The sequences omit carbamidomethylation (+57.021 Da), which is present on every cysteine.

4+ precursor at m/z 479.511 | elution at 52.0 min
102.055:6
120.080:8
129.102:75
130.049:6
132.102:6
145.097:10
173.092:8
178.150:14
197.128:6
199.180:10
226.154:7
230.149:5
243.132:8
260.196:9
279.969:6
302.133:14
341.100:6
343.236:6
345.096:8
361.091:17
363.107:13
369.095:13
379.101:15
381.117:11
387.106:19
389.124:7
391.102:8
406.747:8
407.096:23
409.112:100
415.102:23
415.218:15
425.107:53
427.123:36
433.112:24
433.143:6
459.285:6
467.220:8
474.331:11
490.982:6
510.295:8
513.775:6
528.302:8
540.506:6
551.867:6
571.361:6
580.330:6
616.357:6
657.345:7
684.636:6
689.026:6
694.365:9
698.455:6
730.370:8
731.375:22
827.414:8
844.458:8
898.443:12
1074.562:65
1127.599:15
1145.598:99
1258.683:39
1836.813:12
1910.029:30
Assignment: TAEILELAGNAARDNKKT - very likely, 90%
Mods: none | Theoretical neutral mass: 1914.0171 Da | Explained intensity: 30% | Cleavages seen: 7 of 17 | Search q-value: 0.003 | Observed mass: 1914.015 Da | Order not fixed by the main ion series: T1-A2, G9-T18
Annotated peaks: 102.055 y1-H2O | 145.097 a2 | 173.092 b2 | 230.149 y2-H2O | 302.133 b3 | 415.218 b4 | 510.295 b5-H2O | 528.302 b5 | 657.345 b6 | 694.365 y13++ | 1074.562 y10 | 1127.599 y11-H2O | 1145.598 y11 | 1258.683 y12

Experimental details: The sample was obtained from Homo sapiens. The peptides under study were measured in the absence of a protease digestion step. Spectrometer: Orbitrap Fusion Lumos.